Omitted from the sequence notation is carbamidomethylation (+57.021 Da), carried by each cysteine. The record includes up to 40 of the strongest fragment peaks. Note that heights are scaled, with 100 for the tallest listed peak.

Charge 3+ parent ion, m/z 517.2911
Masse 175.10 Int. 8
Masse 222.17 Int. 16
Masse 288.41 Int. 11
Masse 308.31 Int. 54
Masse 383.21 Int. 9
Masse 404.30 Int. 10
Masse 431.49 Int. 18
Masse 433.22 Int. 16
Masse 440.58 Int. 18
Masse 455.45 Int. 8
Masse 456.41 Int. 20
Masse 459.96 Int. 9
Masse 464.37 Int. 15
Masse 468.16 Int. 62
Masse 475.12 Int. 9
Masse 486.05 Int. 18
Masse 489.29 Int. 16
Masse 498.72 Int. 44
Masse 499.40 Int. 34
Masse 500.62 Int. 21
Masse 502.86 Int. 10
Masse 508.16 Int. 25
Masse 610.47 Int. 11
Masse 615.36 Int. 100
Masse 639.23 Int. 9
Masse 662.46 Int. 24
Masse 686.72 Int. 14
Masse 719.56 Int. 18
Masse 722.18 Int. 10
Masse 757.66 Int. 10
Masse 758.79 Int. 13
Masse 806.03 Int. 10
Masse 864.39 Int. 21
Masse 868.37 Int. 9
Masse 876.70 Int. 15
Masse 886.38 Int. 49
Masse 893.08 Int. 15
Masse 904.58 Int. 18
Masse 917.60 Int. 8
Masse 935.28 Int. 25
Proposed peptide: ILLVEAGPAAPDDLR
Probability: 0.99
Modified residues: none | Molecular formula: C69H116N18O22 | Monoisotopic mass: 1548.8512 Da | Mass error: +0.2 ppm | Explained intensity: 39% | Bonds covered: 6 of 14 | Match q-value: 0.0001 | Measured neutral mass: 1548.851 Da | Stretches of unproven order: L3-A6, G7-A9, P11-D13
Marked peaks:
- y1, 175.10
- y2, 288.41
- y5, 615.36
- y5^2, 308.31
- y9^2, 456.41
- y13^2, 662.46
- b6, 639.23
- b9, 864.39
- b9^2, 433.22
- b10^2, 468.16

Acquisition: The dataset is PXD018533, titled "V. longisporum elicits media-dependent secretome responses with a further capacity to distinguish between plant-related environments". This one is from Verticillium longisporum. The protease here was trypsin. The instrument was LTQ Orbitrap Velos, and the fragmentation method was CID. The fragment scans are low resolution (about ±0.5 m/z).